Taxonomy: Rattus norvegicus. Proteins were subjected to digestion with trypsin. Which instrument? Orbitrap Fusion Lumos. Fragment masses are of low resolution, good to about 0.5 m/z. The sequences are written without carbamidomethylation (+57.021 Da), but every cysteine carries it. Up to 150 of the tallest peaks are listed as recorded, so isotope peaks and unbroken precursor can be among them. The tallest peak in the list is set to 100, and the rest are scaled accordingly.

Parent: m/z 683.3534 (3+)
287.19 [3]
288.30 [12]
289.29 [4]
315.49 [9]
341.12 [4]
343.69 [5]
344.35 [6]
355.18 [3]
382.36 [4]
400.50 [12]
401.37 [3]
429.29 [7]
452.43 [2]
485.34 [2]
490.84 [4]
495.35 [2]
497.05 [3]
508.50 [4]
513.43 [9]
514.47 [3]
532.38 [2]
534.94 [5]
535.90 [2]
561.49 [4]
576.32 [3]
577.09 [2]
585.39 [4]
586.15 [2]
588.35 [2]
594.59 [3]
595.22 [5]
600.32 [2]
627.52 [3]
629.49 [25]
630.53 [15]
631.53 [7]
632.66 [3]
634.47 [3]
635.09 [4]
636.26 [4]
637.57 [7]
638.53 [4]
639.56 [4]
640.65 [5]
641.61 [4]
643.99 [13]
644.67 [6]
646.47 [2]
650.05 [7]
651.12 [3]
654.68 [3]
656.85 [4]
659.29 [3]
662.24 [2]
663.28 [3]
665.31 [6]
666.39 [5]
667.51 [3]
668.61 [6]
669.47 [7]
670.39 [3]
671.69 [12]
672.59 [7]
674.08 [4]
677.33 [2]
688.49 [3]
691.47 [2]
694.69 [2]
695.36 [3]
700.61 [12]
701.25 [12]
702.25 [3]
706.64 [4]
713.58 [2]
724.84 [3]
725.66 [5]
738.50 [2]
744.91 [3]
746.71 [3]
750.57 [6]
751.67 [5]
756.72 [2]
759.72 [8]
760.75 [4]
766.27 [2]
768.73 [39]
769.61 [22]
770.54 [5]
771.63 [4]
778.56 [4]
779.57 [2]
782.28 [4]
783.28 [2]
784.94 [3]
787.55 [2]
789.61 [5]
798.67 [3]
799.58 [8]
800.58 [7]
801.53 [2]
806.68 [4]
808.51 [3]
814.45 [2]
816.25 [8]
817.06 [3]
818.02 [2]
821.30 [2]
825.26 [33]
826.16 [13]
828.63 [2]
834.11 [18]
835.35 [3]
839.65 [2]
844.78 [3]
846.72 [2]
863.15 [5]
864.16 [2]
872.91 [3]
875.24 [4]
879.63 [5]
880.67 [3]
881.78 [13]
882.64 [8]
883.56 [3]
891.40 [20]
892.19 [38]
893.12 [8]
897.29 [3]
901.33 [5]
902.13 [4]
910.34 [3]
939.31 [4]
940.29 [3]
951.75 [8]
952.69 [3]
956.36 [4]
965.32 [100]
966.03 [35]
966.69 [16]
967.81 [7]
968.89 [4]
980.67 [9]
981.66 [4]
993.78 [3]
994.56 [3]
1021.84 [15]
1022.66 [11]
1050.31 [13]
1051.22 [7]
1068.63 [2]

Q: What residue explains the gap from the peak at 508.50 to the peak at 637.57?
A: Gap of 129.07 observed, consistent with residue mass 129.04 for glutamate (E).

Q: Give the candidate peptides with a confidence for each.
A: GGGDLLSIHSMTELEFITK [99%]

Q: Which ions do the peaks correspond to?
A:
  768.73 y13(2+)
  892.19 b17-18(2+)
  825.26 y14(2+)
  881.78 y15(2+)
  400.50 b5
  980.67 y8
  513.43 b6
  951.75 b18(2+)
  637.57 y5
  750.57 y6
  879.63 y7
  508.50 y4
  981.66 y8 M+1
  401.37 b5 M+1
  287.19 b4
  880.67 y7 M+1
  514.47 b6 M+1
  713.58 b8
  1068.63 b11

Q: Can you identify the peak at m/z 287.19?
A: The peak at m/z 287.19 is the ion b4, which here means the first 4 residues (GGGD), charge 1+.